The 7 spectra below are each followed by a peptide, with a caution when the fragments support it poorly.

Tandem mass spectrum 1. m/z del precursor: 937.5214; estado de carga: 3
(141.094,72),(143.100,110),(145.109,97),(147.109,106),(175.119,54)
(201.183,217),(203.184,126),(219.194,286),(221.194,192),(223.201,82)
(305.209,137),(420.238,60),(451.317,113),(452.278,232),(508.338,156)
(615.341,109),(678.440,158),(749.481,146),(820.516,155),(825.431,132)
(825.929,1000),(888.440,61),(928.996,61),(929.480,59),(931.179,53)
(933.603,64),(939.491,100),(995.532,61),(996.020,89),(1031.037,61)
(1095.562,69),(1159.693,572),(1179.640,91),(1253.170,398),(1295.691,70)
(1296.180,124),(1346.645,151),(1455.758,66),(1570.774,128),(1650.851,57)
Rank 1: [iTRAQ8plex]-FYSGETK[iTRAQ8plex]NDPELAAGLGK[iTRAQ8plex] via the M+1 peak
Assignment confidence: confident, 99%
PTMs: an iTRAQ 8-plex tag on the N-terminus, an iTRAQ 8-plex tag on K7 and an iTRAQ 8-plex tag on K18 | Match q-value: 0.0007 | Precursor neutral mass: 2809.542 Da (M+1 peak) | Order not shown by the fragments: S3-E5, T6-D9, P10-E11, G15-L16
Marked peaks: 451.317 y1+ | 508.338 y2+ | 678.440 y4+ | 749.481 y5+ | 820.516 y6+ | 933.603 y7+ | 1159.693 y9+ | 1179.640 y17++ | 452.278 b1+ | 615.341 b2+ | 888.440 b5+ | 1650.851 b9+ | 825.929 b9++ | 1031.037 b13++ | 931.179 precursor-H2O+++ | 305.209 tag ion

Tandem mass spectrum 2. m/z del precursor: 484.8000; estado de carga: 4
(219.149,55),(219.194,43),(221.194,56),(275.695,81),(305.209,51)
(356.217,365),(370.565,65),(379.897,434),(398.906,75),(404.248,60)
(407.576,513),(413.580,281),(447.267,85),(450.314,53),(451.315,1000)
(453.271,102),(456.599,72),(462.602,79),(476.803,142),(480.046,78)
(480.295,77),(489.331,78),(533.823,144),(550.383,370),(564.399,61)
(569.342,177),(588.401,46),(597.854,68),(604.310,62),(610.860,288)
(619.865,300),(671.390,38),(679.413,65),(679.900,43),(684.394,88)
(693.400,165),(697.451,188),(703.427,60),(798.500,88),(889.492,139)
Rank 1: [iTRAQ8plex]-LRQLHNATFVK[iTRAQ8plex] via the M+1 peak
Assignment confidence: confident, 99%
PTMs: an iTRAQ 8-plex tag on the N-terminus and an iTRAQ 8-plex tag on K11 | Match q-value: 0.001 | Precursor neutral mass: 1935.171 Da (M+1 peak) | Order not shown by the fragments: L1-H5
Marked peaks: 451.315 y1+ | 550.383 y2+ | 275.695 y2++ | 697.451 y3+ | 798.500 y4+ | 476.803 b5++ | 533.823 b6++ | 356.217 b6+++ | 569.342 b7++ | 379.897 b7+++ | 619.865 b8++ | 413.580 b8+++ | 693.400 b9++ | 462.602 b9+++ | 610.860 b8-H2O++ | 684.394 b9-H2O++ | 480.046 precursor-H2O++++ | 480.295 precursor-NH3++++ | 305.209 tag ion

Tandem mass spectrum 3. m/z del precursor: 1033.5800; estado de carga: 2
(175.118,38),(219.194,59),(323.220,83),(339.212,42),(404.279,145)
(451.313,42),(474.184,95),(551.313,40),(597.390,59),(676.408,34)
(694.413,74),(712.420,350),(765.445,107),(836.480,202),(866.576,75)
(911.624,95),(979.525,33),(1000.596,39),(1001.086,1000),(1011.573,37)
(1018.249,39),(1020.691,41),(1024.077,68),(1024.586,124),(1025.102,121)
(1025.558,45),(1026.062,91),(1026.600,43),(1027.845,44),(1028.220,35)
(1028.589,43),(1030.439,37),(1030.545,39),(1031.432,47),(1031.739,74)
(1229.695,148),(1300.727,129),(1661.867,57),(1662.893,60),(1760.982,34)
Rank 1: [iTRAQ8plex]-VM[Oxidation]TIAPGLFETPLLSR via the M+1 peak
Assignment confidence: leaning, 80%
Could also be: none of these, doubtful, 20%
Precursor neutral mass: 2065.145 Da (M+1 peak)
Marked peaks: 175.118 y1+ | 1300.727 y12+ | 404.279 b1+ | 551.313 b2+ | 765.445 b4+ | 836.480 b5+ | 1001.086 precursor-CH4SO++ | 1024.077 precursor-H2O++ | 1024.586 precursor-H2O++ isotope

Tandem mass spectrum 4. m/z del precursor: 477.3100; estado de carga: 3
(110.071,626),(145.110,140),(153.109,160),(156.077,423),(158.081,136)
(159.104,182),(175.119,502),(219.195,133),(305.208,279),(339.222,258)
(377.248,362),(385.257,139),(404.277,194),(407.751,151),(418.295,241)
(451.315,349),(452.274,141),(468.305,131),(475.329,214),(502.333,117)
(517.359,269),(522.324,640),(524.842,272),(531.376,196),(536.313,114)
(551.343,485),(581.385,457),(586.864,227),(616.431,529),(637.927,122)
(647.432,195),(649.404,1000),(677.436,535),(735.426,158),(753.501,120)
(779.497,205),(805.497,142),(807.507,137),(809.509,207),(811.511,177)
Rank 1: [iTRAQ8plex]-VIVHPVVLLH
Assignment confidence: confident, 99%
PTMs: an iTRAQ 8-plex tag on the N-terminus | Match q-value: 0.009 | Precursor neutral mass: 1428.908 Da | Order not shown by the fragments: P5-V7
Marked peaks: 156.077 y1+ | 677.436 y6+ | 339.222 y6++ | 407.751 y7++ | 404.277 b1+ | 517.359 b2+ | 616.431 b3+ | 753.501 b4+ | 377.248 b4++ | 524.842 b7++ | 581.385 b8++ | 637.927 b9++ | 110.071 imm H

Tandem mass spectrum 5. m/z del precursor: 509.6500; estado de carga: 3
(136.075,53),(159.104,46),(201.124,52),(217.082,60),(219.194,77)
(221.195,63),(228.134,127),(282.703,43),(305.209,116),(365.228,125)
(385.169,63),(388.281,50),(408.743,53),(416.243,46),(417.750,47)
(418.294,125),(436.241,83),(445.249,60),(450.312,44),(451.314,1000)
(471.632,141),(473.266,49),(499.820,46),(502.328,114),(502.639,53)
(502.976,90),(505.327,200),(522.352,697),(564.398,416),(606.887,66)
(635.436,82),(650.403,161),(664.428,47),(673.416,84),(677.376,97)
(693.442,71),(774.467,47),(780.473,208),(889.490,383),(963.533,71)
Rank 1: [iTRAQ8plex]-ISPATDIAK[iTRAQ8plex] via the M+3 peak
Assignment confidence: confident, 99%
PTMs: an iTRAQ 8-plex tag on the N-terminus and an iTRAQ 8-plex tag on K9 | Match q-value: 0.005 | Precursor neutral mass: 1525.928 Da (M+3 peak) | Order not shown by the fragments: P3-A4
Marked peaks: 451.314 y1+ | 522.352 y2+ | 635.436 y3+ | 418.294 b1+ | 505.327 b2+ | 673.416 b4+ | 774.467 b5+ | 889.490 b6+ | 417.750 y5-NH3++ | 502.639 precursor-H2O+++ | 217.082 internal-TD | 385.169 internal-PATD | 305.209 tag ion | 502.976 precursor-H2O+++ isotope

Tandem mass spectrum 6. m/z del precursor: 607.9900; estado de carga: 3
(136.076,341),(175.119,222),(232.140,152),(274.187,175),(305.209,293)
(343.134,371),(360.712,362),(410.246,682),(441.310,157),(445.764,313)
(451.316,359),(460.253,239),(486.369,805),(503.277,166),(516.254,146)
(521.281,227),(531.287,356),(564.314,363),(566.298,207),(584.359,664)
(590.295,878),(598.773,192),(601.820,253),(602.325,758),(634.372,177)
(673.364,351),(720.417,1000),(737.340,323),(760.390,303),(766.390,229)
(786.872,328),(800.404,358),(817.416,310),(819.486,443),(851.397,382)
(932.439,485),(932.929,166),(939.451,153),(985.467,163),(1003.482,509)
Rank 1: [iTRAQ8plex]-SGGTLVAN[Deamidated]GSAAAIDGR
Assignment confidence: confident, 99%
PTMs: an iTRAQ 8-plex tag on the N-terminus and deamidation on N8 | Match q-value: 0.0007 | Precursor neutral mass: 1820.948 Da | Order not shown by the fragments: S1-L5, I14-D15
Marked peaks: 175.119 y1+ | 232.140 y2+ | 460.253 y4+ | 531.287 y5+ | 602.325 y6+ | 673.364 y7+ | 760.390 y8+ | 817.416 y9+ | 932.439 y10+ | 1003.482 y11+ | 720.417 b5+ | 819.486 b6+ | 985.467 y11-H2O+

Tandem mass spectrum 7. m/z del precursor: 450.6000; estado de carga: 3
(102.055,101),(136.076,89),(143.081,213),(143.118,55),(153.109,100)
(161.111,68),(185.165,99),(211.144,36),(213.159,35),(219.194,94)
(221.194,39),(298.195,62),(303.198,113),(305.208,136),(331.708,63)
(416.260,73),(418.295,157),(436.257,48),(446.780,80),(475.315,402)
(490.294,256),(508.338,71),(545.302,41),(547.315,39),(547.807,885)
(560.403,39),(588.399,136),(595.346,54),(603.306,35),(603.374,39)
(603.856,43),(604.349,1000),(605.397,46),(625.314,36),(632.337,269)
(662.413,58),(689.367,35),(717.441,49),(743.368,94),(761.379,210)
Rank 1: [iTRAQ8plex]-LGLESEQLR via the M+1 peak
Assignment confidence: confident, 99%
PTMs: an iTRAQ 8-plex tag on the N-terminus | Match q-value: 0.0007 | Precursor neutral mass: 1348.778 Da (M+1 peak) | Order not shown by the fragments: Q7-R9
Marked peaks: 416.260 y3+ | 545.302 y4+ | 632.337 y5+ | 761.379 y6+ | 418.295 b1+ | 475.315 b2+ | 588.399 b3+ | 717.441 b4+ | 743.368 y6-H2O+ | 560.403 a3+ | 102.055 imm E

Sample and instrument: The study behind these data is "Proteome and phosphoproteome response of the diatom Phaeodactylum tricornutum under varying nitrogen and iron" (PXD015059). Sample species: Phaeodactylum tricornutum. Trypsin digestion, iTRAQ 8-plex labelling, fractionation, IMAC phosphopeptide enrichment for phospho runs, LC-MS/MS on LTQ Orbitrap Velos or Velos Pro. Digestion enzyme: trypsin. Acquisition instrument: LTQ Orbitrap Velos.